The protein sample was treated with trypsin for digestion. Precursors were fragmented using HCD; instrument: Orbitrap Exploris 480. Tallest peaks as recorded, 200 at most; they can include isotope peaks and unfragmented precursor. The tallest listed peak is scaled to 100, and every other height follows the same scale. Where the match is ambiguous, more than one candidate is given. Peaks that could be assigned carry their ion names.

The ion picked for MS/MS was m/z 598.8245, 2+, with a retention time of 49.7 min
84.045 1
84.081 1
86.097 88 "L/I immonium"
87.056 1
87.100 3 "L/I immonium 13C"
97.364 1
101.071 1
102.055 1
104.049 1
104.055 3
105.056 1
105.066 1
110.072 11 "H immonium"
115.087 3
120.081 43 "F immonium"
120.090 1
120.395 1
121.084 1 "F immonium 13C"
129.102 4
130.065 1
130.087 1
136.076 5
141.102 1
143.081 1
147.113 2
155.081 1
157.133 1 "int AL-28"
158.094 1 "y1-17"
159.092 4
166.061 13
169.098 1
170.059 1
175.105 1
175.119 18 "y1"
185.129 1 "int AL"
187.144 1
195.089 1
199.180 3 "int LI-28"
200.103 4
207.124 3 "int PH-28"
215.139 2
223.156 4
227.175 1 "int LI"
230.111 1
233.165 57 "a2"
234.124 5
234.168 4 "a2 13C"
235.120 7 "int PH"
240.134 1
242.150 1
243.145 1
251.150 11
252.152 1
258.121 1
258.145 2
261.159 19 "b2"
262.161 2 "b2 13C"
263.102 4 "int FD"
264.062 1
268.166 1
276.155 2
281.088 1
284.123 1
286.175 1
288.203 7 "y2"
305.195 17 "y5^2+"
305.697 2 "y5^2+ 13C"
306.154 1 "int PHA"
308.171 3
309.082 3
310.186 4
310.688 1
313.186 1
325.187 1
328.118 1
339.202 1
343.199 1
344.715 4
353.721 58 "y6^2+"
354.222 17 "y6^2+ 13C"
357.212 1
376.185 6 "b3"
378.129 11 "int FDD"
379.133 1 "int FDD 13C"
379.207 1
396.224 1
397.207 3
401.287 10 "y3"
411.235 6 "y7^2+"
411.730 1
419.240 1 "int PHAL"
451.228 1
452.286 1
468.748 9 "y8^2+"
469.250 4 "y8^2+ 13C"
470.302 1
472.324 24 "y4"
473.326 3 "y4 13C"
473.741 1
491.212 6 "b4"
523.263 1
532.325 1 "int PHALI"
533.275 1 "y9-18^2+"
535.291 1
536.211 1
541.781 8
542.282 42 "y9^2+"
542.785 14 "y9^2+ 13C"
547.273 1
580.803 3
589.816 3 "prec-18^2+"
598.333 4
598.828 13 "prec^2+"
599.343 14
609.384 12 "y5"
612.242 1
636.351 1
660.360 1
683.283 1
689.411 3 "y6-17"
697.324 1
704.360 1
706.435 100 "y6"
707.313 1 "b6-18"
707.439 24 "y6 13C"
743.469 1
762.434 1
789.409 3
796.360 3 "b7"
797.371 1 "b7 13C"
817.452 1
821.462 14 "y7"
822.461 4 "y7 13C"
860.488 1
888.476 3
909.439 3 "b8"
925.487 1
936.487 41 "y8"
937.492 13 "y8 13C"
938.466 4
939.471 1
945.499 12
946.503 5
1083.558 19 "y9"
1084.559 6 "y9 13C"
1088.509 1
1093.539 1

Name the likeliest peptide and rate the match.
{"IFDDPHALIR": "99%"}

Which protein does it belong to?
Inositol 2-dehydrogenase (iolG, A1B2N1), residues 54 to 63.

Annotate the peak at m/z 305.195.
The m/z 305.195 peak is y5^2+, meaning the last 5 residues (HALIR), charge 2+.

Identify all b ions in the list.
b2, b3, b4, b7 and b8.

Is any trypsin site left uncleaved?
No.